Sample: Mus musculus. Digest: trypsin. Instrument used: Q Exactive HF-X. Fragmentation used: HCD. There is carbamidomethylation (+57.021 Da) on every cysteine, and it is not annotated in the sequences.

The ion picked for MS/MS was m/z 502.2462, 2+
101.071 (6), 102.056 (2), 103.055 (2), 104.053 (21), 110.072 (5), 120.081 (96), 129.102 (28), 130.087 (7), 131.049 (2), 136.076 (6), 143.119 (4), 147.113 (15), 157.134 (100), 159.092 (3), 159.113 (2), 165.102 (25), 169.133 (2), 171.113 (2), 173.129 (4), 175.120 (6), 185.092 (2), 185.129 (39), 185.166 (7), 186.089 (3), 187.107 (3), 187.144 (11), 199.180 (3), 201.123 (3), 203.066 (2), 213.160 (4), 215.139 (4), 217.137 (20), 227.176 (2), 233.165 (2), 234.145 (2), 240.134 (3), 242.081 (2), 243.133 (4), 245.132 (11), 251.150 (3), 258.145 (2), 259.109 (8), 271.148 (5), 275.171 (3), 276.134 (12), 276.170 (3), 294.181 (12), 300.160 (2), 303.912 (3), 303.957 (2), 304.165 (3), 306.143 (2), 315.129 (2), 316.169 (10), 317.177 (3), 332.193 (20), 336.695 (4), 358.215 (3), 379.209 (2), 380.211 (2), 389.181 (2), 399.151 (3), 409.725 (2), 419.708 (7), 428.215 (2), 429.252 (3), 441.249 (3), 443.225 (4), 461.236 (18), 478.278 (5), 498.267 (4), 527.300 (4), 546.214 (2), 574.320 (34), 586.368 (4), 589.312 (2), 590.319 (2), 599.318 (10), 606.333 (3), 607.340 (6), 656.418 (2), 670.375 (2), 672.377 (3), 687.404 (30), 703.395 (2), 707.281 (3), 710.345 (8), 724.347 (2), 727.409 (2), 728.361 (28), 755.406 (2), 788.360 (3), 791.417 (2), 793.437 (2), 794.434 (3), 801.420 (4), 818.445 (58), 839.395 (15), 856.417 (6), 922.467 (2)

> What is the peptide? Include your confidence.
FQETGFFK
Confidence: confident, 99%

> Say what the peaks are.
147.11 -> y1; 294.18 -> y2; 441.25 -> y3; 498.27 -> y4; 599.32 -> y5; 300.16 -> y5^2; 728.36 -> y6; 856.42 -> y7; 276.13 -> b2; 129.10 -> y1-H2O; 130.09 -> y1-NH3; 276.17 -> y2-H2O; 710.35 -> y6-H2O; 839.40 -> y7-NH3; 419.71 -> y7-H2O^2; 259.11 -> b2-NH3; 546.21 -> b5-NH3; 306.14 -> internal-TGF; 101.07 -> Q immonium; 102.06 -> E immonium; 120.08 -> F immonium

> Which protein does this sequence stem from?
STAM-binding protein (Stambp, Q9CQ26), residues 371 to 378.

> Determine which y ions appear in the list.
y1, y2, y3, y4, y5, y6 and y7.

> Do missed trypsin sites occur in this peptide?
Count: 0.